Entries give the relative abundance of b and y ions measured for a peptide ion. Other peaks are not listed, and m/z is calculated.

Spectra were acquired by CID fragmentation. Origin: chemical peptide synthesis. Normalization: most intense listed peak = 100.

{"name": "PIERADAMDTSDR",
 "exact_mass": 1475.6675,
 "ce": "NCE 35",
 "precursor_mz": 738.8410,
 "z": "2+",
 "ms2": [[211.144, 1, "b2"], [290.146, 1, "y2"], [340.187, 1, "b3"], [377.178, 1, "y3"], [377.198, 1, "b7^2"], [398.169, 1, "y7^2"], [478.226, 84, "y4"], [491.201, 1, "y9^2"], [496.288, 5, "b4"], [500.232, 1, "b9^2"], [567.325, 3, "b5"], [569.251, 28, "y10^2"], [593.253, 4, "y5"], [594.272, 1, "b11^2"], [633.773, 3, "y11^2"], [651.785, 2, "b12^2"], [682.352, 58, "b6"], [690.315, 5, "y12^2"], [724.293, 7, "y6"], [753.389, 2, "b7"], [795.330, 60, "y7"], [884.429, 7, "b8"], [910.357, 7, "y8"], [981.394, 9, "y9"], [999.456, 100, "b9"], [1100.504, 3, "b10"], [1137.495, 1, "y10"], [1187.536, 2, "b11"], [1266.538, 1, "y11"], [1302.563, 38, "b12"]]}

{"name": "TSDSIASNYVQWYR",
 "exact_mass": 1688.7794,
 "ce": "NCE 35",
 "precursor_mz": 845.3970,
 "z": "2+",
 "ms2": [[304.114, 2, "b3"], [338.182, 8, "y2"], [391.146, 3, "b4"], [504.230, 11, "b5"], [514.751, 1, "y7^2"], [524.262, 22, "y3"], [558.267, 2, "y8^2"], [575.267, 5, "b6"], [593.786, 1, "y9^2"], [650.328, 1, "y10^2"], [652.320, 30, "y4"], [662.299, 4, "b7"], [693.844, 1, "y11^2"], [751.357, 25, "y12^2"], [751.389, 25, "y5"], [776.342, 3, "b8"], [914.452, 14, "y6"], [939.405, 3, "b9"], [1028.495, 14, "y7"], [1038.474, 8, "b10"], [1115.527, 41, "y8"], [1166.532, 7, "b11"], [1186.564, 100, "y9"], [1299.648, 4, "y10"], [1352.612, 5, "b12"], [1386.680, 3, "y11"], [1501.707, 1, "y12"], [1515.675, 5, "b13"], [1588.739, 1, "y13"]]}

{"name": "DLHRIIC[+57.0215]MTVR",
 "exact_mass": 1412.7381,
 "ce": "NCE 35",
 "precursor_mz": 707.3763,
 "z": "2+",
 "ms2": [[229.118, 1, "b2"], [274.187, 1, "y2"], [318.185, 1, "b5^2"], [333.657, 1, "y5^2"], [366.177, 1, "b3"], [375.235, 1, "y3"], [390.199, 1, "y6^2"], [454.742, 2, "b7^2"], [506.276, 2, "y4"], [520.262, 1, "b8^2"], [522.278, 3, "b4"], [524.791, 2, "y8^2"], [570.786, 2, "b9^2"], [593.321, 7, "y9^2"], [620.320, 1, "b10^2"], [635.362, 2, "b5"], [649.863, 100, "y10^2"], [666.306, 4, "y5"], [748.446, 3, "b6"], [779.390, 6, "y6"], [892.474, 11, "y7"], [908.477, 1, "b7"], [1039.518, 2, "b8"], [1048.575, 1, "y8"], [1140.565, 1, "b9"], [1185.634, 1, "y9"], [1239.634, 6, "b10"]]}

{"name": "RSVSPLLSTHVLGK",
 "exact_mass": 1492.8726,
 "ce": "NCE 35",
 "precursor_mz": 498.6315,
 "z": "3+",
 "ms2": [[147.113, 1, "y1"], [159.113, 1, "y3^2"], [172.108, 1, "b3^2"], [204.134, 9, "y2"], [215.624, 1, "b4^2"], [244.140, 1, "b2"], [264.150, 13, "b5^2"], [277.176, 5, "y5^2"], [317.218, 10, "y3"], [320.692, 4, "b6^2"], [327.700, 6, "y6^2"], [343.209, 2, "b3"], [371.216, 20, "y7^2"], [377.235, 12, "b7^2"], [416.287, 10, "y4"], [420.751, 7, "b8^2"], [427.758, 19, "y8^2"], [430.241, 27, "b4"], [471.274, 1, "b9^2"], [484.300, 1, "y9^2"], [527.294, 2, "b5"], [532.827, 4, "y10^2"], [539.804, 15, "b10^2"], [553.346, 20, "y5"], [576.343, 2, "y11^2"], [589.338, 19, "b11^2"], [640.378, 100, "b6"], [645.880, 34, "b12^2"], [654.393, 21, "y6"], [669.393, 1, "y13^2"], [674.391, 18, "b13^2"], [741.425, 71, "y7"], [753.462, 17, "b7"], [840.494, 3, "b8"], [854.509, 25, "y8"], [941.541, 3, "b9"], [967.594, 1, "y9"], [1064.646, 1, "y10"], [1078.600, 1, "b10"], [1151.678, 1, "y11"], [1177.669, 1, "b11"]]}

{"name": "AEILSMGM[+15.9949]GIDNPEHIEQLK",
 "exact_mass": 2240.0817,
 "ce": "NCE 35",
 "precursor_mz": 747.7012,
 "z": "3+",
 "ms2": [[259.153, 1, "y4^2"], [260.197, 1, "y2"], [314.171, 13, "b3"], [384.224, 1, "y6^2"], [388.255, 1, "y3"], [427.255, 9, "b4"], [497.272, 5, "y8^2"], [514.287, 8, "b5"], [517.298, 4, "y4"], [554.293, 5, "y9^2"], [611.807, 5, "y10^2"], [630.382, 2, "y5"], [645.328, 7, "b6"], [668.349, 3, "y11^2"], [696.859, 8, "y12^2"], [702.349, 3, "b7"], [767.441, 2, "y6"], [770.377, 5, "y13^2"], [798.888, 55, "y14^2"], [806.361, 2, "b15^2"], [849.384, 3, "b8"], [862.903, 1, "b16^2"], [864.408, 27, "y15^2"], [896.484, 1, "y7"], [906.406, 2, "b9"], [907.924, 100, "y16^2"], [927.424, 2, "b17^2"], [964.466, 61, "y17^2"], [991.453, 4, "b18^2"], [993.536, 1, "y8"], [1019.490, 2, "b10"], [1021.008, 32, "y18^2"], [1047.995, 1, "b19^2"], [1085.530, 1, "y19^2"], [1107.579, 1, "y9"], [1134.517, 2, "b11"], [1222.606, 1, "y10"], [1248.560, 2, "b12"]]}

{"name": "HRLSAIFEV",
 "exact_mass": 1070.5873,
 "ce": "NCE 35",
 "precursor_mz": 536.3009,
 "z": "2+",
 "ms2": [[247.129, 3, "y2"], [283.164, 1, "b5^2"], [294.167, 2, "b2"], [339.706, 3, "b6^2"], [394.197, 5, "y3"], [407.251, 1, "b3"], [413.240, 10, "b7^2"], [467.771, 1, "y8^2"], [477.761, 100, "b8^2"], [494.283, 2, "b4"], [507.281, 2, "y4"], [565.320, 3, "b5"], [578.318, 1, "y5"], [665.350, 1, "y6"], [678.405, 16, "b6"], [778.435, 1, "y7"], [825.473, 13, "b7"], [934.536, 1, "y8"], [954.516, 6, "b8"]]}

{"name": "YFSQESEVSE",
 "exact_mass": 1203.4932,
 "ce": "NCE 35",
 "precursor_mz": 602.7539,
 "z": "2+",
 "ms2": [[235.092, 41, "y2"], [311.139, 2, "b2"], [334.161, 10, "y3"], [398.171, 3, "b3"], [463.203, 22, "y4"], [526.230, 8, "b4"], [550.235, 40, "y5"], [655.272, 35, "b5"], [679.278, 11, "y6"], [742.304, 26, "b6"], [807.337, 4, "y7"], [871.347, 28, "b7"], [894.369, 2, "y8"], [970.415, 100, "b8"], [1041.437, 1, "y9"], [1057.447, 32, "b9"]]}

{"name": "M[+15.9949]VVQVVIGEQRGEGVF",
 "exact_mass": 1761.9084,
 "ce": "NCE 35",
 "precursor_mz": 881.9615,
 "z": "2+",
 "ms2": [[247.111, 1, "b2"], [265.155, 1, "y2"], [322.176, 1, "y3"], [346.180, 9, "b3"], [451.219, 1, "y4"], [461.225, 1, "y8^2"], [474.238, 5, "b4"], [508.240, 4, "y5"], [546.278, 1, "y10^2"], [573.307, 16, "b5"], [628.345, 4, "b11^2"], [645.346, 2, "y12^2"], [656.856, 3, "b12^2"], [664.341, 12, "y6"], [672.375, 26, "b6"], [709.375, 2, "y13^2"], [721.377, 32, "b13^2"], [749.888, 53, "b14^2"], [758.910, 5, "y14^2"], [785.459, 68, "b7"], [792.400, 15, "y7"], [799.422, 100, "b15^2"], [808.444, 2, "y15^2"], [842.480, 10, "b8"], [921.442, 14, "y8"], [971.523, 9, "b9"], [978.464, 75, "y9"], [1091.548, 35, "y10"], [1099.582, 6, "b10"], [1190.616, 28, "y11"], [1255.683, 11, "b11"], [1289.685, 10, "y12"], [1312.704, 3, "b12"], [1417.743, 10, "y13"], [1441.747, 7, "b13"], [1498.768, 1, "b14"], [1516.812, 4, "y14"], [1597.837, 1, "b15"]]}

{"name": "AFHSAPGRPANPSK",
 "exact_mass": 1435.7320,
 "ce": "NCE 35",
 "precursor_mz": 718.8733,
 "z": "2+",
 "ms2": [[234.145, 1, "y2"], [331.198, 13, "y3"], [356.172, 17, "b3"], [443.204, 13, "b4"], [445.241, 4, "y4"], [461.238, 2, "b9^2"], [462.257, 1, "y9^2"], [514.241, 29, "b5"], [541.291, 4, "y11^2"], [553.778, 4, "b11^2"], [602.305, 3, "b12^2"], [609.821, 36, "y12^2"], [611.294, 3, "b6"], [613.330, 11, "y6"], [645.821, 11, "b13^2"], [668.315, 2, "b7"], [683.355, 4, "y13^2"], [769.432, 1, "y7"], [824.416, 13, "b8"], [826.453, 4, "y8"], [921.469, 1, "b9"], [923.506, 100, "y9"], [992.506, 4, "b10"], [994.543, 23, "y10"], [1081.575, 33, "y11"], [1106.549, 21, "b11"], [1218.634, 1, "y12"], [1290.634, 2, "b13"]]}

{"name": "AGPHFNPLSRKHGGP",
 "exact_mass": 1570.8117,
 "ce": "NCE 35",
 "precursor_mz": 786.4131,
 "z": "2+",
 "ms2": [[363.178, 4, "b4"], [367.172, 5, "y4"], [417.716, 1, "b8^2"], [426.246, 1, "y8^2"], [461.233, 1, "b9^2"], [474.772, 1, "y9^2"], [495.267, 1, "y5"], [510.246, 7, "b5"], [531.794, 1, "y10^2"], [539.283, 3, "b10^2"], [603.331, 4, "b11^2"], [605.328, 2, "y11^2"], [624.289, 10, "b6"], [651.369, 2, "y6"], [700.371, 10, "b13^2"], [721.342, 2, "b7"], [722.384, 20, "y13^2"], [728.881, 100, "b14^2"], [834.426, 2, "b8"], [851.485, 2, "y8"], [921.458, 1, "b9"], [948.537, 17, "y9"], [1062.580, 12, "y10"], [1077.559, 4, "b10"], [1205.654, 22, "b11"], [1209.649, 5, "y11"], [1342.713, 1, "b12"], [1346.708, 3, "y12"], [1456.756, 1, "b14"]]}

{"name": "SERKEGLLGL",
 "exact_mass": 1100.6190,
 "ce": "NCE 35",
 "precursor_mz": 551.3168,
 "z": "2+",
 "ms2": [[189.123, 5, "y2"], [217.082, 2, "b2"], [302.207, 5, "y3"], [315.664, 1, "b5^2"], [344.175, 1, "b6^2"], [373.183, 4, "b3"], [400.717, 10, "b7^2"], [415.292, 4, "y4"], [443.279, 100, "y8^2"], [457.259, 47, "b8^2"], [485.769, 13, "b9^2"], [501.278, 8, "b4"], [507.801, 1, "y9^2"], [601.356, 1, "y6"], [630.321, 8, "b5"], [687.342, 6, "b6"], [729.451, 3, "y7"], [800.426, 26, "b7"], [885.552, 2, "y8"], [913.510, 6, "b8"], [970.532, 2, "b9"]]}

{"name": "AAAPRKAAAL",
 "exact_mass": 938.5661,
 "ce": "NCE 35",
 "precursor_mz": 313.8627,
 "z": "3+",
 "ms2": [[132.102, 2, "y1"], [143.081, 12, "b2"], [203.139, 1, "y2"], [214.119, 2, "b3"], [234.140, 1, "b5^2"], [237.158, 1, "y5^2"], [274.176, 1, "y3"], [333.706, 3, "b7^2"], [345.213, 1, "y4"], [363.735, 6, "y7^2"], [369.224, 1, "b8^2"], [399.253, 100, "y8^2"], [404.743, 4, "b9^2"], [434.772, 53, "y9^2"], [473.308, 1, "y5"], [595.367, 1, "b6"], [666.405, 1, "b7"]]}